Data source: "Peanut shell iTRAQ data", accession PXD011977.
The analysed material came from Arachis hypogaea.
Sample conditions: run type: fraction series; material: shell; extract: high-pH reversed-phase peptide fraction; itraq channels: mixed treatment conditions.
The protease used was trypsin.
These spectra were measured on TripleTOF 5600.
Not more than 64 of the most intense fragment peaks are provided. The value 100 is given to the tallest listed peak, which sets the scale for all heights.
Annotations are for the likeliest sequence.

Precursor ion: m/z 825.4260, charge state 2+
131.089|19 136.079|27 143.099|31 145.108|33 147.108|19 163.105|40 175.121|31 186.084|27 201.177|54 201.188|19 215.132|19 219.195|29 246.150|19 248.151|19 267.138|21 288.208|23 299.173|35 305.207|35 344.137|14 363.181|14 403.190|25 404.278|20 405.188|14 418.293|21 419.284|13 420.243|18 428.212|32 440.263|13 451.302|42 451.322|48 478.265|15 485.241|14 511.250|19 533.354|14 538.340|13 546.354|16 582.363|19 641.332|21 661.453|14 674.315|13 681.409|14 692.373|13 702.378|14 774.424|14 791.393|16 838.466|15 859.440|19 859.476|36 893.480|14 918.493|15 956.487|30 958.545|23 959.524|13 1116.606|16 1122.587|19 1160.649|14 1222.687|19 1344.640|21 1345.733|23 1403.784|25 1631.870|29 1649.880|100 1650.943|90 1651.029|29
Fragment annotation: 451.32: y1; 582.36: y2; 859.48: y4; 958.55: y5; 186.08: b2; 299.17: b3; 428.21: b4; 791.39: b7; 511.25: b5-H2O; 674.32: b6-H2O; 136.08: Y immonium
Sequence: NALETYVYNMK[+304.2054]
Confidence in the match: very strong, 99%
Chemical formula: C67[13C]7H116N17[15N]O22S
Calculated monoisotopic mass: 1648.8437 Da
Mass error: -3.8 ppm
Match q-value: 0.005
Precursor neutral mass: 1648.837 Da
Residues whose order the peaks leave open: N1-A2, T5-Y6, Y8-N9